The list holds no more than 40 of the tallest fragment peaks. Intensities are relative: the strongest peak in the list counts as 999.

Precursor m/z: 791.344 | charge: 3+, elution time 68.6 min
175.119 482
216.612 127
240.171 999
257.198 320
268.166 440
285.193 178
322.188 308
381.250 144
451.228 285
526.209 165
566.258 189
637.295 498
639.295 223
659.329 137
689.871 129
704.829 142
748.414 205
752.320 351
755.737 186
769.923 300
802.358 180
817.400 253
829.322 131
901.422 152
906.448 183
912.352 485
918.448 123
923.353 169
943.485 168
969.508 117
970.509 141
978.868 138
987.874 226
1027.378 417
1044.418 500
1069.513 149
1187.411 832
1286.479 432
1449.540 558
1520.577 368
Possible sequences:
  K(+43.01)LIEMGHAYVC(+57.02)DC(+57.02)DADEFR: 55%
  (+43.01)-KLIEMGHAYVC(+57.02)DC(+57.02)DADEFR: 35%
Source protein: Glutamate--tRNA ligase (gltX, Q6LYI0)
Position in protein: 178-196
Taxon: Methanococcus maripaludis
Observed mass: 2371.010 Da
Fragment assignments, taking the likeliest candidate:
175.119  y1
257.198  a2
268.166  b2-NH3
285.193  b2
322.188  y2
381.250  b3-NH3
451.228  y3
566.258  y4
637.295  y5
752.320  y6
829.322  y13^2
906.448  b8-NH3
912.352  y7
923.353  y15^2
978.868  y16-H2O^2
987.874  y16^2
1027.378  y8
1044.418  y17^2
1069.513  b9-NH3
1187.411  y9
1286.479  y10
1449.540  y11
1520.577  y12

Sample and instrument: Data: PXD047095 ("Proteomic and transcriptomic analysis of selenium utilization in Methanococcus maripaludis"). The specimen is from Methanococcus maripaludis. Recorded for this sample: strain: JJ (DSM 2067); genome: CP026606; material: cells; medium: McSe medium. Enzymatic digestion was performed using trypsin. For these measurements the instrument was Q Exactive and fragmentation was done by HCD.